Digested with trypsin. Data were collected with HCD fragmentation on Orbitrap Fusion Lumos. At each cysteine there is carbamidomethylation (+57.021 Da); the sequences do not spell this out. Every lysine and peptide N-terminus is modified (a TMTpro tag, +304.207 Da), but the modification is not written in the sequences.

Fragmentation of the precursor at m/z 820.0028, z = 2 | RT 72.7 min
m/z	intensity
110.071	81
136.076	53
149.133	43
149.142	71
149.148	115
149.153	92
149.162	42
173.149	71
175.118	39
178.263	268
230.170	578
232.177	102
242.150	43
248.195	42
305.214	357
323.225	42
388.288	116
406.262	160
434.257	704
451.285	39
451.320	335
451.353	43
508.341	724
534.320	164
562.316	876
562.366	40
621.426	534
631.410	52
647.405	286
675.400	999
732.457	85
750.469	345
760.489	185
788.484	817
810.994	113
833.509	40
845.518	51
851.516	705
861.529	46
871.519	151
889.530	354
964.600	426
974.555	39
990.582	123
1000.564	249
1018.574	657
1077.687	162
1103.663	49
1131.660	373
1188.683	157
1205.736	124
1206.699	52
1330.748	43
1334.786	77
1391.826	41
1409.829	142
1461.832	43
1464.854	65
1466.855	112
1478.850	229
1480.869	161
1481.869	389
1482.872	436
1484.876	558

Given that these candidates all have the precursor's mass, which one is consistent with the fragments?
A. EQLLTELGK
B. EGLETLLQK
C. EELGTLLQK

The answer is A.

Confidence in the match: 99%
Fragment assignments: 242.150 -> int. QL, 305.214 -> cleaved tag, 406.262 -> a1, 434.257 -> b1, 451.320 -> y1, 508.341 -> y2, 534.320 -> a2, 562.316 -> b2, 621.426 -> y3, 647.405 -> a3, 675.400 -> b3, 732.457 -> y4-H2O, 750.469 -> y4, 760.489 -> a4, 788.484 -> b4, 810.994 -> prec-H2O++, 833.509 -> y5-H2O, 851.516 -> y5, 871.519 -> b5-H2O, 889.530 -> b5, 964.600 -> y6, 990.582 -> a6, 1000.564 -> b6-H2O, 1018.574 -> b6, 1077.687 -> y7, 1103.663 -> a7, 1131.660 -> b7, 1188.683 -> b8, 1205.736 -> y8